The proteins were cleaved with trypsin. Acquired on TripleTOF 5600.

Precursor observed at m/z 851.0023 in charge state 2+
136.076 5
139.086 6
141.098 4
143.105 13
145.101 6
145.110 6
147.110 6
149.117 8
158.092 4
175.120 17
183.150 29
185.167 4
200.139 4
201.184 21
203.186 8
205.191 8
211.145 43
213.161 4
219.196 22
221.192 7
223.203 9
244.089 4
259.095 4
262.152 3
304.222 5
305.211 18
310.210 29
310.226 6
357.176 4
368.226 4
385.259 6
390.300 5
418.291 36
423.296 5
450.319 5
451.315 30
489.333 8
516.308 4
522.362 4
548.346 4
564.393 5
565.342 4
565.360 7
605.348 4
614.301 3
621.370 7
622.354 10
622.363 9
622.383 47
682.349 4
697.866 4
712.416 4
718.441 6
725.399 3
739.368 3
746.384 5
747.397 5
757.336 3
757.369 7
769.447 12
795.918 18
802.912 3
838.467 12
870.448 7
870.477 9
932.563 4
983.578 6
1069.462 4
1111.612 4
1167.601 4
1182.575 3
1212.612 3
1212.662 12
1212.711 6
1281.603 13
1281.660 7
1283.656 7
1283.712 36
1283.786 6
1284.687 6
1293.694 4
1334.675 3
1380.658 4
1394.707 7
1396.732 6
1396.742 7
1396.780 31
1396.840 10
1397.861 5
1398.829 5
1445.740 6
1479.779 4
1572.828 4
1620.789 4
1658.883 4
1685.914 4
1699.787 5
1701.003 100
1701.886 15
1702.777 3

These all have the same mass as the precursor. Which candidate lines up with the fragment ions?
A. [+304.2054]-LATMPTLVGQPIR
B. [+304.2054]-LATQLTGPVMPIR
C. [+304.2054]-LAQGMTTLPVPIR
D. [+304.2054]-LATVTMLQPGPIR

[+304.2054]-LATQLTGPVMPIR (B). Matched fragment ions of the b and y series: 7 for A, 13 for B, 6 for C and 7 for D.

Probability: 0.99
Marked peaks: 1701.003 p; 1283.712 y12; 418.291 b1; 1396.780 b11-17; 305.211 cleaved tag; 175.120 y1; 769.447 y7; 1212.662 y11; 870.477 y8; 489.333 b2; 718.441 b4; 385.259 y3; 983.578 y9; 390.300 a1; 1111.612 y10; 712.416 y6; 368.226 y3-17; 932.563 b6; 158.092 y1-17